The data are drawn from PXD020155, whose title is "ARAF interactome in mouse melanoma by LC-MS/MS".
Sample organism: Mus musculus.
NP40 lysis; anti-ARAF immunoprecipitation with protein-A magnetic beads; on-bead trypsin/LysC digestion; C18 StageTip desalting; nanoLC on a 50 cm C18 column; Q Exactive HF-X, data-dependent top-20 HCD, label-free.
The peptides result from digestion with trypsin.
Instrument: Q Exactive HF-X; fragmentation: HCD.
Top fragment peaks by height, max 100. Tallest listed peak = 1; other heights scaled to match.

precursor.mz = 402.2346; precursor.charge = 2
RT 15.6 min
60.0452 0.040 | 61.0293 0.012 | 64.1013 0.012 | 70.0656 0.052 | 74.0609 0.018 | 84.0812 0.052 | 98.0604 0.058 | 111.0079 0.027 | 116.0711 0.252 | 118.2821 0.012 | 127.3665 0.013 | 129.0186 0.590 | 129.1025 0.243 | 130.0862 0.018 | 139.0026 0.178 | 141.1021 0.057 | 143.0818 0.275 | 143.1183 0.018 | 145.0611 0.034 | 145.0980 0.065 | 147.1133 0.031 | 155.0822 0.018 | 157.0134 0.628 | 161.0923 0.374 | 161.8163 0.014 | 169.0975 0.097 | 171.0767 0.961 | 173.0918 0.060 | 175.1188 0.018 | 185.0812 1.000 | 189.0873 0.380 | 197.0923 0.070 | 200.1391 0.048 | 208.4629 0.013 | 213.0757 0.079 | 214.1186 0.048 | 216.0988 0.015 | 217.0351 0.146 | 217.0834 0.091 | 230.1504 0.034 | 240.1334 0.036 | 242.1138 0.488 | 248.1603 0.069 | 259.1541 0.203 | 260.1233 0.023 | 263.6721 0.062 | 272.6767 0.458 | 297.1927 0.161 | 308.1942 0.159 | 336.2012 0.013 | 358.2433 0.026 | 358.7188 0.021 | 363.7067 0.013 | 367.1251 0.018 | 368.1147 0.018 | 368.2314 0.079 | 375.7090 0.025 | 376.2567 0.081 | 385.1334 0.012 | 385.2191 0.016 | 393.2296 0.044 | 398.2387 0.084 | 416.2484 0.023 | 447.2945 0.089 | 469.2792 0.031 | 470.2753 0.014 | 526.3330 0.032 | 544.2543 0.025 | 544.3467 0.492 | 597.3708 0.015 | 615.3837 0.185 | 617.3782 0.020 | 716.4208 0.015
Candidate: STAPAKTK - 99%
Modified residues: none; Theoretical neutral mass: 802.4549 Da; Precursor mass error: -0.3 ppm; Bond coverage: 7 of 7; Species: Mus musculus; Measured neutral mass: 802.455 Da
Identified fragments:
y1	147.1133
y2	248.1603
y3	376.2567
y4	447.2945
y5	544.3467
y5^2+	272.6767
y6	615.3837
y6^2+	308.1942
y7^2+	358.7188
b2	189.0873
b3	260.1233
y1-H2O	129.1025
y1-NH3	130.0862
y2-H2O	230.1504
y3-H2O	358.2433
y5-H2O	526.3330
y5-H2O^2+	263.6721
y6-H2O	597.3708
b2-H2O	171.0767
b3-H2O	242.1138
a1	60.0452
a2	161.0923
precursor-H2O^2+	393.2296
int. AP-CO	141.1021
int. TA-CO	145.0980
int. TA-H2O	155.0822
int. AP	169.0975
int. TA	173.0918
int. AK	200.1391
int. APA	240.1334
int. PAK	297.1927
int. APAK	368.2314
int. PAKT	398.2387
Imm-P	70.0656
Imm-T	74.0609
Imm-K-NH3	84.0812